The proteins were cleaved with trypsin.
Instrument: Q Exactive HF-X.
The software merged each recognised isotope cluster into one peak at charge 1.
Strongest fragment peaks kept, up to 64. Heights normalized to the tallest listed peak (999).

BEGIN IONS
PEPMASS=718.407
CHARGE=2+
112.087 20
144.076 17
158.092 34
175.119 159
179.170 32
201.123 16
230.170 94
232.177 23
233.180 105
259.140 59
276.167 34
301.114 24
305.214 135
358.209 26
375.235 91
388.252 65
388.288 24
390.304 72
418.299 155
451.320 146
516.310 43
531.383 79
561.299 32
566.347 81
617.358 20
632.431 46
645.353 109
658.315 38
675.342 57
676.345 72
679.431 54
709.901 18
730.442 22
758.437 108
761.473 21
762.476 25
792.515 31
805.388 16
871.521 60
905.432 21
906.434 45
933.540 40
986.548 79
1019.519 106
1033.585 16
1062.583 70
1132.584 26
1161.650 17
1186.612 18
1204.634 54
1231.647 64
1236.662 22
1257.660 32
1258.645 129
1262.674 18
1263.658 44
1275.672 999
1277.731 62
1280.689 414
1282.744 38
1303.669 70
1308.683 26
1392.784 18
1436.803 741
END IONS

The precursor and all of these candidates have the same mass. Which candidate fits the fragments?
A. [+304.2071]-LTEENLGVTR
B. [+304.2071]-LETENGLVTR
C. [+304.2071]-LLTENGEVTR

Choice C ([+304.2071]-LLTENGEVTR).

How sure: 99%
Interpreted peaks: {"Imm-R-NH3": 112.087, "y1-NH3": 158.092, "y1": 175.119, "y2-NH3": 259.140, "y2": 276.167, "tag ion": 305.214, "y3-NH3": 358.209, "y3": 375.235, "a1": 390.304, "b1": 418.299, "b2": 531.383, "y5": 561.299, "b3": 632.431, "y6-NH3": 658.315, "y6": 675.342, "precursor-NH3++": 709.901, "b4": 761.473, "y8": 905.432}